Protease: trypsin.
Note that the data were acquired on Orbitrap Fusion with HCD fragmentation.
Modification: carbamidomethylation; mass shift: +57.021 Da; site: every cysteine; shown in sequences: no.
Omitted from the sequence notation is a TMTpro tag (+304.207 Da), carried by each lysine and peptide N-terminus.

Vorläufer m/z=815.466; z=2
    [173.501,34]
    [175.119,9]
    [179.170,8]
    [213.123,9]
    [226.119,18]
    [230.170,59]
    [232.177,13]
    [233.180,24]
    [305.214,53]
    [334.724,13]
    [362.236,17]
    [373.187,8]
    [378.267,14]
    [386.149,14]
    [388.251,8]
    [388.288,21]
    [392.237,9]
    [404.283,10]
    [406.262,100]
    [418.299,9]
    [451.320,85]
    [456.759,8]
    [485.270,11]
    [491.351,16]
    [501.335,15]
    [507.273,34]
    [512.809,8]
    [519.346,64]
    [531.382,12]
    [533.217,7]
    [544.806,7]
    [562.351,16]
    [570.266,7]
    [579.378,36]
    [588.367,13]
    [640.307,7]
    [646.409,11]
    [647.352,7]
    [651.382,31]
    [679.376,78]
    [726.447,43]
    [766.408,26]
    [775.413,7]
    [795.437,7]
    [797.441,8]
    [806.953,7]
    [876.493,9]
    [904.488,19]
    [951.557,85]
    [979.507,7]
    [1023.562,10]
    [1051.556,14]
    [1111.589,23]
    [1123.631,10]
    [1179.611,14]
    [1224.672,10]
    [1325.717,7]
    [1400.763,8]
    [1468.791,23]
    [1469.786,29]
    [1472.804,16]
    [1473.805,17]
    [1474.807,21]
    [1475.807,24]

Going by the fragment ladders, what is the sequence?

The precursor, m/z 815.466 with charge state 2+, has neutral mass 1628.917 Da.

y series (read from the C-terminus; start 19.018, water plus a proton):
y1 451.320: +432.302 = K(+304.21)
y2 579.378: +128.058 = Q
y3 726.447: +147.069 = F
y5 951.557: +225.110 = possibly P + Q (order not shown)
y6 1111.589: +160.032 = C(+57.02)
y7 1224.672: +113.083 = L/I
Whole peptide (MH+) minus the last y ion: 405.25 = T with the terminal +304.21

b-ion ladder, read starting at the N-terminus, from a single proton (1.007):
b1 406.262: +405.255 = T with the terminal +304.21
b2 519.346: +113.084 = L/I
b3 679.376: +160.030 = C(+57.02)
b5 904.488: +225.112 = possibly P + Q (order not shown)
b6 1051.556: +147.068 = F
b7 1179.611: +128.055 = Q
Spacing between the final b ion and MH+ minus water: 432.30 = K(+304.21)

Sequence with mass gaps: TLC<225.112>FQK. L = Leu or Ile.

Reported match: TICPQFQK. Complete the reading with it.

225.112 Da is PQ, whose residues add up to 225.111.
Its calculated mass is 1628.921 Da, and the precursor gives 1628.917.

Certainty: high, 99%
Fragment assignments:
internal PQ: 226.119
tag ion: 305.214
internal PQF: 373.187
a(1): 378.267
internal CPQ: 386.149
b(1): 406.262
y(1): 451.320
a(2): 491.351
b(2)-H2O: 501.335
b(2): 519.346
internal CPQF: 533.217
y(2)-NH3: 562.351
y(2): 579.378
a(3): 651.382
b(3): 679.376
y(3): 726.447
parent-NH3++: 806.953
a(5): 876.493
b(5): 904.488
y(5): 951.557
a(6): 1023.562
b(6): 1051.556
y(6): 1111.589
b(7): 1179.611
y(7): 1224.672